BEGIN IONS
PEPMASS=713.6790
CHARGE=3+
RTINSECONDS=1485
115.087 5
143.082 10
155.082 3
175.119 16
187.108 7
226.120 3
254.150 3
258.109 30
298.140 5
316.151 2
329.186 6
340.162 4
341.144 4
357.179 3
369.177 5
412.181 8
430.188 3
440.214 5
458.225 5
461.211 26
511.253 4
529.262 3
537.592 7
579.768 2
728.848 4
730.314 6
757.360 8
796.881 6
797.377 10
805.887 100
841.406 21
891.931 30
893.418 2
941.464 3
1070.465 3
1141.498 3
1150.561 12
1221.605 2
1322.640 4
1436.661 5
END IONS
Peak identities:
175.119: y1 +R
461.211: y5
730.314: y8 +PGD
579.768: y13^2+
728.848: y17^2+
757.360: y18^2+ +G
805.887: y19^2+ +P
841.406: y20^2+ +A
891.931: y21^2+ +T
941.464: y22^2+ +V
143.082: b2 +AA
258.109: b3 +D
357.179: b4 +V
458.225: b5 +T
529.262: b6 +A
797.377: b10
1070.465: y12-17
1141.498: y13-17
796.881: y19-18^2+
440.214: b5-18
511.253: b6-18
115.087: a2
155.082: PG internal
226.120: APG internal
298.140: DVT-18 internal
316.151: DVT internal
340.162: PGGGA internal
Top candidate: AADVTAPGGGALAGGSRPGDGGGDR
Match probability: 99%
Next best: none in contention
Mods: none | Elemental formula: C85H139N31O34 | Calculated mass: 2138.0101 Da | Error: +2.4 ppm | Explained intensity: 83% | Backbone bonds with an ion: 12 of 24

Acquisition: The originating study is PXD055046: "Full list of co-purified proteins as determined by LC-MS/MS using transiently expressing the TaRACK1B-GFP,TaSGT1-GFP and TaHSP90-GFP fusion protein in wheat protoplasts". Organism of origin: Triticum aestivum. Sample details: material: protoplasts; genotype: transient expression of TaSGT1-GFP; treatment: bait TaSGT1-GFP; time: 16 h after transfection; extract: immunoprecipitation eluate. The proteins were cleaved with trypsin. Fragmentation | HCD.